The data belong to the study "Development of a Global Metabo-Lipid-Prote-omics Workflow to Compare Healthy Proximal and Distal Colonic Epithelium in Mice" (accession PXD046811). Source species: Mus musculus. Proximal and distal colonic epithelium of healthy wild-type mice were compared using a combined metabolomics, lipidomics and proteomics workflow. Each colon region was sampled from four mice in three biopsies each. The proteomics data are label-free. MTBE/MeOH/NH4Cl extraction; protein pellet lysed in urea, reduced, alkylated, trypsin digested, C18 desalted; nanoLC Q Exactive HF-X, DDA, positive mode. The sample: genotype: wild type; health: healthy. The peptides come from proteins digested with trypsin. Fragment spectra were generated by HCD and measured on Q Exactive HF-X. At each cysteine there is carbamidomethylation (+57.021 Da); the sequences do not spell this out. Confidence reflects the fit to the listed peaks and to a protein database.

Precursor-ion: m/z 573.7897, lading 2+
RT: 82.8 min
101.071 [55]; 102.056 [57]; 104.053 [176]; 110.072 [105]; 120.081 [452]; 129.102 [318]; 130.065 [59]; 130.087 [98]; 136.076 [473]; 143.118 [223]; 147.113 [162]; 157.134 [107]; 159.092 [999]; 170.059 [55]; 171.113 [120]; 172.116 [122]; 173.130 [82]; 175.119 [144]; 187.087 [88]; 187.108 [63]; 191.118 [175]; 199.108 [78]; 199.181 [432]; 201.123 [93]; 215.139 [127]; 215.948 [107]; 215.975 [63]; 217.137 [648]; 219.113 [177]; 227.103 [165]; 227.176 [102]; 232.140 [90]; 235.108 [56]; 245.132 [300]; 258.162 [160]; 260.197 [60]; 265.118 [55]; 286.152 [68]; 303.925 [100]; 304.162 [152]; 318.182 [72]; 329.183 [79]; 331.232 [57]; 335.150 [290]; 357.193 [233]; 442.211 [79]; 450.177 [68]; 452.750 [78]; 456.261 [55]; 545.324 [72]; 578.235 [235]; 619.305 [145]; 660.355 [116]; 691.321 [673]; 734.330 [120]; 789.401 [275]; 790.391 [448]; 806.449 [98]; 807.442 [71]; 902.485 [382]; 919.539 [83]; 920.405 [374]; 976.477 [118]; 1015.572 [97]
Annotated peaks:
  175.119 y1
  335.150 y2
  450.177 y3
  578.235 y4
  691.321 y5
  790.391 y6
  976.477 y7
  171.113 b2
  357.193 b3
  456.261 b4
  143.118 a2
  101.071 Imm-Q
  159.092 Imm-W
Sequence: GLWVLQDCR, 0.99
Elemental formula: C50H79N15O14S; Explained intensity: 32%; Bond coverage: 7 of 8; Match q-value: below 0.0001; Source protein: tRNA (guanine-N(7)-)-methyltransferase non-catalytic subunit WDR4 (Wdr4, Q9EP82); Species: Mus musculus